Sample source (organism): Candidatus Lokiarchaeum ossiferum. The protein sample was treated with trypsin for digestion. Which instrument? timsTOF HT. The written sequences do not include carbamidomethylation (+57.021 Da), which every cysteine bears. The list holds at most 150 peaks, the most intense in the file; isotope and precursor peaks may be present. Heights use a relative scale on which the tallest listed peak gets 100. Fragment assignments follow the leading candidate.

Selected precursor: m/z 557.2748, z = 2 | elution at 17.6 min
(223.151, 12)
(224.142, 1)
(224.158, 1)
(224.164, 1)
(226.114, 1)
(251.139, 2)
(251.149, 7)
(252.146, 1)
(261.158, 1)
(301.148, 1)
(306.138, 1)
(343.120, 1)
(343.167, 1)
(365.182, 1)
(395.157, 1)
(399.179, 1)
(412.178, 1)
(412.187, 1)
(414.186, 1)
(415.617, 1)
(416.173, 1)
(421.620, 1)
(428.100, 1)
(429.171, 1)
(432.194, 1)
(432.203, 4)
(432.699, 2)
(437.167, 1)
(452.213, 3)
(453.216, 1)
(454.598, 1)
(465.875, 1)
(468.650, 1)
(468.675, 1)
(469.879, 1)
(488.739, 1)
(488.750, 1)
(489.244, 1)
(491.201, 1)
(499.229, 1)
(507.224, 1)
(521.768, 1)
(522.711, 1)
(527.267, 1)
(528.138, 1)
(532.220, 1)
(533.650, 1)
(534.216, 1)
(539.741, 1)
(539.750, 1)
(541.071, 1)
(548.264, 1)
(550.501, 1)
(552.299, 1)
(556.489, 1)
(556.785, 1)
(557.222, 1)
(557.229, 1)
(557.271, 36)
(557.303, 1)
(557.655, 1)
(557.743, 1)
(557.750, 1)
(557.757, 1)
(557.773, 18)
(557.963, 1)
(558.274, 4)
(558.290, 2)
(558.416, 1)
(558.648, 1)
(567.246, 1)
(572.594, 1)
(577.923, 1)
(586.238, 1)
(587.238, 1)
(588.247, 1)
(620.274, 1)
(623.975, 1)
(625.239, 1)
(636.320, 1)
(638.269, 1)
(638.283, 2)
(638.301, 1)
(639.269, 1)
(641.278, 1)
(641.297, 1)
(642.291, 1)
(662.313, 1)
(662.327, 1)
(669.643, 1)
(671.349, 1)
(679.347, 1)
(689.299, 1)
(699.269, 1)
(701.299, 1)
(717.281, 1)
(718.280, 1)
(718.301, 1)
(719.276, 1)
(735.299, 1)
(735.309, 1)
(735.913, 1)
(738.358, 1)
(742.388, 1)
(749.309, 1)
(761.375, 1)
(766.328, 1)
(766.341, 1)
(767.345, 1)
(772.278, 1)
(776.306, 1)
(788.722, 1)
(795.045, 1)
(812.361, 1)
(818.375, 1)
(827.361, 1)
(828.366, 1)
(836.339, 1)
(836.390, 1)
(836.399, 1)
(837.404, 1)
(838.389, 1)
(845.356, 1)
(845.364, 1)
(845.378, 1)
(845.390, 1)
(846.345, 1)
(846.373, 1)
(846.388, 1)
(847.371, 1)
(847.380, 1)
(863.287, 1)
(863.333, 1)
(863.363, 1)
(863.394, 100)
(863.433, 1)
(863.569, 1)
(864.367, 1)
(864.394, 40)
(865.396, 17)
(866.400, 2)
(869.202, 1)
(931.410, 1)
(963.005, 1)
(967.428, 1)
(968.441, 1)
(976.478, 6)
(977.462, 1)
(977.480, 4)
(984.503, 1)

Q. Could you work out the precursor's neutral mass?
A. Applying (m/z − 1.00728) × 2 yields 1112.535 Da.

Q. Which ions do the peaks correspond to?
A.
- 365.182: y3+ +SMK
- 452.213: y4+ +S
- 567.246: y5+ +D
- 638.283: y6+ +A
- 766.328: y7+ +Q
- 863.394: y8+ +P
- 432.203: y8++
- 976.478: y9+ +I
- 488.750: y9++
- 251.149: b2+ +HI
- 662.327: b6+
- 836.390: b8+ +SS
- 967.428: b9+ +M
- 620.274: y6-H2O+
- 749.309: y7-NH3+
- 845.378: y8-H2O+
- 818.375: b8-H2O+
- 223.151: a2+
- 548.264: precursor-H2O++
- 557.271: precursor++
- 412.187: int. PQAD
- 453.216: y4+ M+1
- 977.480: y9+ M+1

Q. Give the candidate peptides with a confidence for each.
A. HIPQADSSMK - 0.99

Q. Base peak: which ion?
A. For m/z 863.394, the assignment is y8+: the last 8 residues (PQADSSMK), charge 1+.

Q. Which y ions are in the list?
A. y3, y4, y5, y6, y7, y8 and y9.

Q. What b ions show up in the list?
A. b2, b6, b8 and b9.

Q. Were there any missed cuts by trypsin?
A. No.